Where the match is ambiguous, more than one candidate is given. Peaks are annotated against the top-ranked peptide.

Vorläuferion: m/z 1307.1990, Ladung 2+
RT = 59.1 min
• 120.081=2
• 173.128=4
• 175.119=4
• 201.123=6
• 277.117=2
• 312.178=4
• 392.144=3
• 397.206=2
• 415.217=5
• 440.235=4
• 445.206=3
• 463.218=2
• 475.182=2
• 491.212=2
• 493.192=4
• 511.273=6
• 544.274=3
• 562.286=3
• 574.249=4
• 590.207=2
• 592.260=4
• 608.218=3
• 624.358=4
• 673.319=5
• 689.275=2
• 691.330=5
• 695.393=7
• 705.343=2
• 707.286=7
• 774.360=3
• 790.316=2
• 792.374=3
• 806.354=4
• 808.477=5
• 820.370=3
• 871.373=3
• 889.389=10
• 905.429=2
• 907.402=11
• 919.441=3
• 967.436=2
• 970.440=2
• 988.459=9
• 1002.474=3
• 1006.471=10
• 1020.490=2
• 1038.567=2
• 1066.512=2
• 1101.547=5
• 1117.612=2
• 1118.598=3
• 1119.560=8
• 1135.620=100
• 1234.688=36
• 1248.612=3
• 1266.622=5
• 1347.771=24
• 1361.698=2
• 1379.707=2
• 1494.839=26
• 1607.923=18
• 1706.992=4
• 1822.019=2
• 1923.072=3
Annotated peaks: 175.119 = y1, 312.178 = y2, 440.235 = y3, 511.273 = y4, 624.358 = y5, 695.393 = y6, 808.477 = y7, 1038.567 = y9, 1135.620 = y10, 1234.688 = y11, 1347.771 = y12, 1494.839 = y13, 1607.923 = y14, 1706.992 = y15, 1822.019 = y16, 1923.072 = y17, 201.123 = b2, 415.217 = b4, 562.286 = b5, 691.330 = b6, 792.374 = b7, 907.402 = b8, 1006.471 = b9, 1119.560 = b10, 1266.622 = b11, 1379.707 = b12, 1117.612 = y10-H2O, 1118.598 = y10-NH3, 397.206 = b4-H2O, 544.274 = b5-H2O, 673.319 = b6-H2O, 774.360 = b7-H2O, 889.389 = b8-H2O, 988.459 = b9-H2O, 1101.547 = b10-H2O, 1248.612 = b11-H2O, 1361.698 = b12-H2O, 173.128 = a2, 277.117 = int FE, 392.144 = int DFE, 491.212 = int VDFE, 493.192 = int DFET, 120.081 = imm F
Plausible peptides:
1. TVVDFETDVLFLVPTEIALAQHR - 99%
Chemical formula: C120H189N29O36 | Theoretical neutral mass: 2612.3850 Da | Mass error: -0.6 ppm | Share of listed intensity explained: 86% | Bonds covered: 19 of 22 | Protein: Bile salt-activated lipase (CEL, P19835) | Precursor neutral mass: 2612.383 Da | Residues the ladder does not order: T1-V2, V3-D4, T15-E16

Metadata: Derived from Homo sapiens. Proteolysis: trypsin. The experiment used HCD for fragmentation.